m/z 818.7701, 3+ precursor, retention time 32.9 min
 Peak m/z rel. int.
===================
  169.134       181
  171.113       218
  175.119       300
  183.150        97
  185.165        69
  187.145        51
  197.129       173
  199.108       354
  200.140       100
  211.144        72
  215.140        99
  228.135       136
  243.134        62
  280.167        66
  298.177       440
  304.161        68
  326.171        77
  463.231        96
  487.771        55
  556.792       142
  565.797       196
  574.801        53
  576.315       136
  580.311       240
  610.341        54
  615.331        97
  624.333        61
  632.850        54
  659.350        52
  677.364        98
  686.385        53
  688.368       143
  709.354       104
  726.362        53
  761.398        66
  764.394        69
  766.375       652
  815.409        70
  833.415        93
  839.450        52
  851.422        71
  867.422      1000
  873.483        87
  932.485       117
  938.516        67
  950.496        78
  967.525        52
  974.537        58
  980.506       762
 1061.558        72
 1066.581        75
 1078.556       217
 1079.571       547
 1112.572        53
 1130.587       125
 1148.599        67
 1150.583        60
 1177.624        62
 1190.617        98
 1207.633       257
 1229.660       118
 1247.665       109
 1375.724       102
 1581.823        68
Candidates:
1. TPVPVEHLTSSVQVITGEYIER (99%)
Modifications: none; Calculated monoisotopic mass: 2453.2802 Da; Bonds covered: 15 of 21; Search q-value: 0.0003; Observed mass: 2453.288 Da; Residues the ladder does not order: T1-P2, P4-L8, Y19-I20
Fragment ions: 175.119 = y1 | 304.161 = y2 | 580.311 = y4 | 709.354 = y5 | 766.375 = y6 | 867.422 = y7 | 980.506 = y8 | 1079.571 = y9 | 1207.633 = y10 | 1581.823 = y14 | 199.108 = b2 | 298.177 = b3 | 873.483 = b8 | 974.537 = b9 | 487.771 = b9^2 | 1061.558 = b10 | 1148.599 = b11 | 574.801 = b11^2 | 1247.665 = b12 | 624.333 = b12^2 | 1375.724 = b13 | 688.368 = b13^2 | 1190.617 = y10-NH3 | 280.167 = b3-H2O | 1130.587 = b11-H2O | 565.797 = b11-H2O^2 | 1229.660 = b12-H2O | 615.331 = b12-H2O^2 | 171.113 = a2 | 169.134 = int(PV-CO) | 187.145 = int(LT-CO) | 197.129 = int(PV) | 200.140 = int(VQ-CO) | 215.140 = int(LT) | 228.135 = int(VQ) | 243.134 = int(IE) | 326.171 = int(PVE) | 463.231 = int(PVEH) | 576.315 = int(PVEHL) | 659.350 = int(PVPVEH) | 677.364 = int(PVEHLT)

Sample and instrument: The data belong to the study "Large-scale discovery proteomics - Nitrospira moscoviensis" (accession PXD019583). The sample comes from Nitrospira moscoviensis. Sample conditions: strain: M-1; genome: NZ_CP011801.1; material: cells; medium: NOB mineral salts medium with nitrite; setting: membrane bioreactor, steady state; extract: membrane protein fraction (DDM solubilised). Protease: trypsin. Instrument of acquisition: Q Exactive.